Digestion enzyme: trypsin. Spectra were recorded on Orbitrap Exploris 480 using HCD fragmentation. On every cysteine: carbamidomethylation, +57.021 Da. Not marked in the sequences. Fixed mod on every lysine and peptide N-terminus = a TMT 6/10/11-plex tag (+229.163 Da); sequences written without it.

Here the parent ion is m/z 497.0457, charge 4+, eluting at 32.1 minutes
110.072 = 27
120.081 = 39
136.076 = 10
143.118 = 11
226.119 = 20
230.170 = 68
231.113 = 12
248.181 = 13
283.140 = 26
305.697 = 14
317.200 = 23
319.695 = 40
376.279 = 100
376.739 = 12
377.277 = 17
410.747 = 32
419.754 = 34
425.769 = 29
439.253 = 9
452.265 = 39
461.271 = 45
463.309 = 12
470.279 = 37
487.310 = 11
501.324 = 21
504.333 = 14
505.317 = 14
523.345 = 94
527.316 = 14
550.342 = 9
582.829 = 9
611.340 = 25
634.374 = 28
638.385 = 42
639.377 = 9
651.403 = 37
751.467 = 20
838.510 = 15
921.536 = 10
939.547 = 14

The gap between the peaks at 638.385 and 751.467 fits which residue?
Here the gap is 113.082, a match for leucine or isoleucine (L/I) with its residue mass of 113.084.

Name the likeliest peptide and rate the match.
VATHLSTPQGLQFK (confidence 99%)

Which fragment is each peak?
y1 (376.279), y2 (523.345), tag ion (230.170), b7-H2O++ (461.271), b4 (638.385), b4++ (319.695), Imm-F (120.081), y3 (651.403), b7++ (470.279), b6++ (419.754), b6-H2O++ (410.747), y3-NH3 (634.374), Imm-H (110.072), int PQG (283.140), b10++ (611.340), b3 (501.324), b5 (751.467), int PQ (226.119), b7 (939.547), b7-H2O (921.536), b9++ (582.829)

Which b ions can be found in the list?
b3, b4, b5, b6, b7, b9 and b10.

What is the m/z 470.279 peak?
The signal at m/z 470.279 corresponds to b7++, namely the first 7 residues (VATHLST), charge 2+.

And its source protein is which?
Tenascin-R (TNR, Q92752), residues 411 to 424.

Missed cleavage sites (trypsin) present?
Count: 0.